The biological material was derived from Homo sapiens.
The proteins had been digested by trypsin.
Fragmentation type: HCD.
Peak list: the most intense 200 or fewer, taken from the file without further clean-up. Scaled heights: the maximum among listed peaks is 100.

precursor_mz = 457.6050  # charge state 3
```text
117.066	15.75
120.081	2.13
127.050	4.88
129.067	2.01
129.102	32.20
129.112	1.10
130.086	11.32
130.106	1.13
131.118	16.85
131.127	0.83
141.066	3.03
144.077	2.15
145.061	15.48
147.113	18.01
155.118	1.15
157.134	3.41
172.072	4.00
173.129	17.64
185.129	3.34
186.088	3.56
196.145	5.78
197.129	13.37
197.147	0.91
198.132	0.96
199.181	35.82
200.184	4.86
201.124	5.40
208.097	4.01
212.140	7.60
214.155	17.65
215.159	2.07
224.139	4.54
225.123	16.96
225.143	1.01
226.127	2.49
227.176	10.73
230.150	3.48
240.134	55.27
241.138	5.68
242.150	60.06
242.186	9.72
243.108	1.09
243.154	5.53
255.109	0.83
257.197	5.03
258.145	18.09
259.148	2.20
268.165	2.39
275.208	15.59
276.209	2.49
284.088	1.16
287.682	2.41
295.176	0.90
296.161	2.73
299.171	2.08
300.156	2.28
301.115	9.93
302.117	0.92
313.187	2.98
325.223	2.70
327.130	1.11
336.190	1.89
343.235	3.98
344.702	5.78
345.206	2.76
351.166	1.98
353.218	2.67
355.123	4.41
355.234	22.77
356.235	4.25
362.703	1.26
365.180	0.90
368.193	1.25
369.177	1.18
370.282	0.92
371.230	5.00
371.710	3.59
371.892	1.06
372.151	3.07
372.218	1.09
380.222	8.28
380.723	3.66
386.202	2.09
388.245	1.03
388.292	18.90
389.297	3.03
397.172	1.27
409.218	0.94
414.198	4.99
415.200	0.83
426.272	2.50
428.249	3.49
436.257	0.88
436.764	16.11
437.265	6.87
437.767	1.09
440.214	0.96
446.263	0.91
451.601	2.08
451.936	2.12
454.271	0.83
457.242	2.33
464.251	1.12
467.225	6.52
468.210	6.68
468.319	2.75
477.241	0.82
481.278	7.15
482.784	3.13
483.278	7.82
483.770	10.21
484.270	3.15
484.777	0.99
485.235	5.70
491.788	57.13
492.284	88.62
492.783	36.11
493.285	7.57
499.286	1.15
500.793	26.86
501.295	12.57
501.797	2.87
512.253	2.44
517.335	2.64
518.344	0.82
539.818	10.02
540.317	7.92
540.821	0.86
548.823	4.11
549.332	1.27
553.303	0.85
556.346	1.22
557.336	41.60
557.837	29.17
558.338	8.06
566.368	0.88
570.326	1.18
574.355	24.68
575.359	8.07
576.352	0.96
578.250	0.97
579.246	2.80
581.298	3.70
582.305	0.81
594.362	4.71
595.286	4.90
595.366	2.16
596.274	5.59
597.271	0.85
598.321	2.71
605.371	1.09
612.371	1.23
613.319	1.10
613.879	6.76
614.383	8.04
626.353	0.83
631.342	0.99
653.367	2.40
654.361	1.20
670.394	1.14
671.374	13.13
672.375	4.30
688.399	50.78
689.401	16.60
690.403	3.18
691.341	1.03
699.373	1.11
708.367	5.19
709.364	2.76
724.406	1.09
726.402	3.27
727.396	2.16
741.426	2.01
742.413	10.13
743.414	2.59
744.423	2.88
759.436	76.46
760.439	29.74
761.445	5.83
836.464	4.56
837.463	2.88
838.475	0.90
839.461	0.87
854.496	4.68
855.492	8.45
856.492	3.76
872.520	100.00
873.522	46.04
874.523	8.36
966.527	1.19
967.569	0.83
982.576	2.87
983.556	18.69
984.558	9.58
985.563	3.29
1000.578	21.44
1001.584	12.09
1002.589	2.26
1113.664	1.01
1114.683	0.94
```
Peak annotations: 117.07 -> a2 | 127.05 -> b2-H2O | 129.10 -> y1-H2O | 130.09 -> y1-NH3 | 130.11 -> y1-H2O 13C | 144.08 -> internal NG-CO | 145.06 -> b2 | 147.11 -> y1 | 157.13 -> internal LA-CO | 172.07 -> internal NG | 173.13 -> internal SI-CO | 185.13 -> internal LA | 186.09 -> internal AN | 199.18 -> internal II-CO | 200.18 -> internal II-CO 13C | 201.12 -> internal SI | 214.16 -> internal IQ-CO | 215.16 -> internal IQ-CO 13C | 227.18 -> internal II | 230.15 -> a3 | 240.13 -> b3-H2O | 241.14 -> b3-H2O 13C | 242.15 -> internal IQ | 242.19 -> internal LK | 243.11 -> internal ANG | 243.15 -> internal IQ 13C | 257.20 -> y2-H2O | 258.15 -> b3 | 259.15 -> b3 13C | 275.21 -> y2 | 276.21 -> y2 13C | 287.68 -> y5++ | 299.17 -> internal LAN | 300.16 -> internal GEL | 301.12 -> internal NGE | 302.12 -> internal NGE 13C | 313.19 -> internal QLA | 336.19 -> y6-NH3++ | 343.24 -> a4 | 344.70 -> y6++ | 345.21 -> y6++ 13C | 353.22 -> b4-H2O | 355.23 -> internal IIQ | 356.24 -> internal IIQ 13C | 370.28 -> y3-H2O | 371.23 -> b4 | 371.71 -> y7-NH3++ | 371.89 -> y10+++ | 372.15 -> internal ANGE | 380.22 -> y7++ | 380.72 -> y7++ 13C | 388.29 -> y3 | 389.30 -> y3 13C | 414.20 -> internal NGEL | 415.20 -> internal NGEL 13C | 426.27 -> internal IQLA | 428.25 -> y8-NH3++ | 436.76 -> y8++ | 437.27 -> y8++ 13C | 437.77 -> y8++ 13C2 | 451.60 -> precursor-H2O+++ | 451.94 -> precursor-H2O+++ 13C | 468.32 -> internal IIQL | 481.28 -> b5-H2O | 491.79 -> y9-H2O++ | 492.28 -> y9-NH3++ | 492.78 -> y9-NH3++ 13C | 493.29 -> y9-NH3++ 13C2 | 499.29 -> b5 | 500.79 -> y9++ | 501.30 -> y9++ 13C | 501.80 -> y9++ 13C2 | 517.34 -> y4 | 518.34 -> y4 13C | 548.82 -> y10-NH3++ | 556.35 -> y5-H2O | 557.34 -> y10++ | 557.84 -> y10++ 13C | 558.34 -> y10++ 13C2 | 574.36 -> y5 | 575.36 -> y5 13C | 594.36 -> b6-H2O | 595.37 -> b6-H2O 13C | 612.37 -> b6 | 613.88 -> y11++ | 614.38 -> y11++ 13C | 670.39 -> y6-H2O | 671.37 -> y6-NH3 | 672.38 -> y6-NH3 13C | 688.40 -> y6 | 689.40 -> y6 13C | 690.40 -> y6 13C2 | 741.43 -> y7-H2O | 742.41 -> y7-NH3 | 743.41 -> y7-NH3 13C | 759.44 -> y7 | 760.44 -> y7 13C | 761.45 -> y7 13C2 | 836.46 -> b9-H2O | 837.46 -> b9-H2O 13C | 855.49 -> y8-NH3 | 856.49 -> y8-NH3 13C | 872.52 -> y8 | 873.52 -> y8 13C | 874.52 -> y8 13C2 | 982.58 -> y9-H2O | 983.56 -> y9-NH3 | 984.56 -> y9-NH3 13C | 985.56 -> y9-NH3 13C2 | 1000.58 -> y9 | 1001.58 -> y9 13C | 1002.59 -> y9 13C2 | 1113.66 -> y10
Best candidate: GSIIQLANGELKK
P(correct): 99%
Molecular formula: C60H107N17O19
Theoretical neutral mass: 1369.7929 Da
Error: +0.2 ppm
Intensity explained: 85%
Backbone bonds with an ion: 11 of 12
Organism: Homo sapiens
Measured neutral mass: 1369.793 Da
Residues the ladder does not order: G1-S2